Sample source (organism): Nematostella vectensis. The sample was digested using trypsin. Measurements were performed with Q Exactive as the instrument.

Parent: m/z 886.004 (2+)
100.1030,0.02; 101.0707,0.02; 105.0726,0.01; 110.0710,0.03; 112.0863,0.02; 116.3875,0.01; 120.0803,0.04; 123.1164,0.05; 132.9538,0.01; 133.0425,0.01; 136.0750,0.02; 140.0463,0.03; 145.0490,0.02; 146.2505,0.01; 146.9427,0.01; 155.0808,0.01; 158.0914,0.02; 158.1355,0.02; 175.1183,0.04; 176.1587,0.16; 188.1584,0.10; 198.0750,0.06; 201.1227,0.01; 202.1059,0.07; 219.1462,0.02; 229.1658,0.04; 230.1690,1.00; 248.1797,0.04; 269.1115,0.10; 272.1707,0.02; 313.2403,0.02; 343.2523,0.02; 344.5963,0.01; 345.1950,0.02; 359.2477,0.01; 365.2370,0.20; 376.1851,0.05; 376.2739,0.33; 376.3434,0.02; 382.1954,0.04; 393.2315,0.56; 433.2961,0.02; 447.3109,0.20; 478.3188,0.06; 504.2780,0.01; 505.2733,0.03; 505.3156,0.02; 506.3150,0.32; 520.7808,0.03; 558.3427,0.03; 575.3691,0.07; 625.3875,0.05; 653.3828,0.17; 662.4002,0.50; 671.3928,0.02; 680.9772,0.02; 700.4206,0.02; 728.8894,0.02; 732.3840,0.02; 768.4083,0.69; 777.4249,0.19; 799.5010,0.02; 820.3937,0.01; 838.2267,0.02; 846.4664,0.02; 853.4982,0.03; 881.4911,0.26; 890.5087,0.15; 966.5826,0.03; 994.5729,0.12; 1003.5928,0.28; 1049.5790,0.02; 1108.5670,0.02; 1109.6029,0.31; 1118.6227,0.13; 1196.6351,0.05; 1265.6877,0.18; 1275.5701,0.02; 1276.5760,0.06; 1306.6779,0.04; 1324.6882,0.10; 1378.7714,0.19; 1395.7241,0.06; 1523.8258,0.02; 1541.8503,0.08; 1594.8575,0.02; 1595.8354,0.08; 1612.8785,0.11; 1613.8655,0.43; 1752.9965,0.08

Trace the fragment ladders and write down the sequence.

The precursor ion at m/z 886.004 carries charge 2+, so its neutral mass is 1769.993 Da.

y series | from C-terminus | start H2O + H+ (19.018):
y1 376.2739: +357.2561 = K(+229.16)
y2 447.3109: +71.0370 = A
y3 575.3691: +128.0582 = Q
y4 662.4002: +87.0311 = S
y5 777.4249: +115.0247 = D
y6 890.5087: +113.0838 = L/I
y7 1003.5928: +113.0841 = L/I
y8 1118.6227: +115.0299 = D
y9 1265.6877: +147.0650 = F
y10 1378.7714: +113.0837 = L/I
Subtracting the last y ion from MH+: 392.23 = Y with the terminal +229.16

The b ladder begins at 1.007 (a proton) and is read from the N-terminus:
b1 393.2315: +392.2242 = Y with the terminal +229.16
b2 506.3150: +113.0835 = L/I
b3 653.3828: +147.0678 = F
b4 768.4083: +115.0255 = D
b5 881.4911: +113.0828 = L/I
b6 994.5729: +113.0818 = L/I
b7 1109.6029: +115.0300 = D
b8 1196.6351: +87.0322 = S
b9 1324.6882: +128.0531 = Q
b10 1395.7241: +71.0359 = A
Mass difference, last b ion to MH+ minus H2O: 357.27 = K(+229.16)

(tmt)-YLFDLLDSQAK(tmt), calculated mass 1769.997 Da, is the peptide that was matched. Telling L from I takes more than these masses.

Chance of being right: 0.99
Explained peaks: 101.07 [imm. Q] | 120.08 [imm. F] | 136.08 [imm. Y] | 230.17 [cleaved tag] | 359.25 [y(1)-NH3] | 365.24 [a(1)] | 376.19 [internal-LFD] | 376.27 [y(1)] | 393.23 [b(1)] | 447.31 [y(2)] | 478.32 [a(2)] | 506.32 [b(2)] | 558.34 [y(3)-NH3] | 575.37 [y(3)] | 625.39 [a(3)] | 653.38 [b(3)] | 662.40 [y(4)] | 768.41 [b(4)] | 777.42 [y(5)] | 853.50 [a(5)] | 881.49 [b(5)] | 890.51 [y(6)] | 966.58 [a(6)] | 994.57 [b(6)] | 1003.59 [y(7)] | 1109.60 [b(7)] | 1118.62 [y(8)] | 1196.64 [b(8)] | 1265.69 [y(9)] | 1306.68 [b(9)-H2O] | 1324.69 [b(9)] | 1378.77 [y(10)] | 1395.72 [b(10)]